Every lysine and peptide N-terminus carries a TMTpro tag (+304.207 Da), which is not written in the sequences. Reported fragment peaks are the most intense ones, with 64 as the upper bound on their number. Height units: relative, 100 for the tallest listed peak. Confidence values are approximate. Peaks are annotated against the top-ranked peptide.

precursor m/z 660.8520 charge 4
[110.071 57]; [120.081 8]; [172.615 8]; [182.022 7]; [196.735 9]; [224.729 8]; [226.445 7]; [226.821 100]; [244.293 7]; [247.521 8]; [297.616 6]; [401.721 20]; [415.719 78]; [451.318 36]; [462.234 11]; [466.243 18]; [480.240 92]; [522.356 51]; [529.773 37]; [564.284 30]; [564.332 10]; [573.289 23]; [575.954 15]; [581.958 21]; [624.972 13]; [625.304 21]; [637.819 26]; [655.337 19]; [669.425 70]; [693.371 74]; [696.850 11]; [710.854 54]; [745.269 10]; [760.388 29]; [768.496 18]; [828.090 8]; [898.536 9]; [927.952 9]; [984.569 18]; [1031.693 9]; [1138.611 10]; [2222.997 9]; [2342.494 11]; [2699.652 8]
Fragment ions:
110.071	imm(H)
120.081	imm(F)
415.719	b5²⁺
451.318	y1
462.234	int(VSFQ)
480.240	b6²⁺
522.356	y2
529.773	b7²⁺
564.284	b8-H2O²⁺
564.332	b3
573.289	b8²⁺
581.958	b13³⁺
624.972	b14³⁺
625.304	b14³⁺+i
637.819	b9-H2O²⁺
669.425	y3
693.371	b4
710.854	b10²⁺
760.388	b11²⁺
768.496	y4
927.952	b14-H2O²⁺
984.569	y6
Top candidate: TTGEHEVSFQVHSEVFAK
Estimated probability: 99%
PTMs: only the fixed ones
Chemical formula: C106[13C]14H184N26[15N]4O36
Bond coverage: 14 of 17
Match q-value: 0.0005
Observed mass: 2639.379 Da

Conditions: Digestion of the proteins employed trypsin. Acquired on Orbitrap Fusion Lumos.